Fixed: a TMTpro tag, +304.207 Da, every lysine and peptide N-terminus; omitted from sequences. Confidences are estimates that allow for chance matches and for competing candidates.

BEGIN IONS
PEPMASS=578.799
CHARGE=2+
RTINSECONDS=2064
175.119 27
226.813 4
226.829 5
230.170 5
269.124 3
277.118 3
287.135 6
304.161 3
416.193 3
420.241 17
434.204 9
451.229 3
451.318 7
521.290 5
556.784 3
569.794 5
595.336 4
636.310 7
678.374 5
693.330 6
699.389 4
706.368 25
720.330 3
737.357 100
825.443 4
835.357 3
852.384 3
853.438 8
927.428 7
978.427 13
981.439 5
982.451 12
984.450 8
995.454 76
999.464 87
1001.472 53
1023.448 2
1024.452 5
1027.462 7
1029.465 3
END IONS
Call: DTGQFER - almost certain
Modifications: only the fixed ones | Molecular formula: C43[13C]7H78N12[15N]2O17 | Explained intensity: 41% | Bonds covered: 5 of 6 | Protein match: ABC transporter permease (sufB, Q6MRA6) | Position in protein: 220-226 | Organism: Bdellovibrio bacteriovorus | Precursor neutral mass: 1155.583 Da
Explained peaks:
- 737.357: y6
- 175.119: y1
- 706.368: b4
- 420.241: b1
- 434.204: y3-NH3
- 853.438: b5
- 636.310: y5
- 287.135: y2-NH3
- 678.374: a4
- 521.290: b2
- 569.794: precursor-H2O^2+
- 825.443: a5
- 720.330: y6-NH3
- 451.229: y3
- 304.161: y2

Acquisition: Sample organism: Bdellovibrio bacteriovorus HD100. Sample conditions: strain: HD100 and K-12 MG1655; material: cell pellet; genotype: wild type; medium: Ca/HEPES buffer. The enzyme used for digestion was trypsin. The instrument in this experiment was Orbitrap Fusion Lumos.